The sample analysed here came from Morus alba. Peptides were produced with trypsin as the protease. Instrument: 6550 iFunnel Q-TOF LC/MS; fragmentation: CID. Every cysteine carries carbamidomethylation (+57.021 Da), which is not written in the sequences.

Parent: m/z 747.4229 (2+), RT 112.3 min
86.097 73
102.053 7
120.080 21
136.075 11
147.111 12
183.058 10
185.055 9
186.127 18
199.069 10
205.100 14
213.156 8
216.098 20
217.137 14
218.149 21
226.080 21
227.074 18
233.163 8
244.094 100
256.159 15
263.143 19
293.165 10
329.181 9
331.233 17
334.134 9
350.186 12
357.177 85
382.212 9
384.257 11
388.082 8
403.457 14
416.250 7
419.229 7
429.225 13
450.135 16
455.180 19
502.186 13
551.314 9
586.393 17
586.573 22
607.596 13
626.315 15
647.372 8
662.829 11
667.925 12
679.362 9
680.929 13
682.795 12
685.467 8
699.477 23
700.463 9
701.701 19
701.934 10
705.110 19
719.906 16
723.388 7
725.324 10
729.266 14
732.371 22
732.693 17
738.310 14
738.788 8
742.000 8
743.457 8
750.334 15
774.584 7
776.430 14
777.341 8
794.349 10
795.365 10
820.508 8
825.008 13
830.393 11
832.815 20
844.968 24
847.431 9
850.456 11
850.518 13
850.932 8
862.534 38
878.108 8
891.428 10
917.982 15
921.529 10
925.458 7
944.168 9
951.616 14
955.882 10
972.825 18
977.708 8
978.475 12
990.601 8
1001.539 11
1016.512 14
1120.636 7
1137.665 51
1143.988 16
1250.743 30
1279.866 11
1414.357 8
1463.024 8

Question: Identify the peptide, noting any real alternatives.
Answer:
* NEIFQYLALALAK	near certain, 99%

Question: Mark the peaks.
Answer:
86.097 → immonium L/I
102.053 → immonium E
120.080 → immonium F
136.075 → immonium Y
147.111 → y1
216.098 → a2
218.149 → y2
226.080 → b2-H2O
244.094 → b2
329.181 → a3
331.233 → y3
357.177 → b3
384.257 → y4-H2O
586.393 → y6
699.477 → y7
777.341 → b6-H2O
795.365 → b6
862.534 → y8
891.428 → b7-NH3
990.601 → y9
1120.636 → y10-NH3
1137.665 → y10
1250.743 → y11

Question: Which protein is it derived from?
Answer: Elongation factor Ts, mitochondrial (EFTS, W9S906, Morus notabilis), residues 158 to 170.

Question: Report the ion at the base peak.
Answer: The ion b2 gives the peak at m/z 244.094; it corresponds to the first 2 residues (NE), charge 1+.

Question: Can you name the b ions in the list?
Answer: b2, b3 and b6.

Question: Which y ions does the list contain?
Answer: y1, y2, y3, y6, y7, y8, y9, y10 and y11.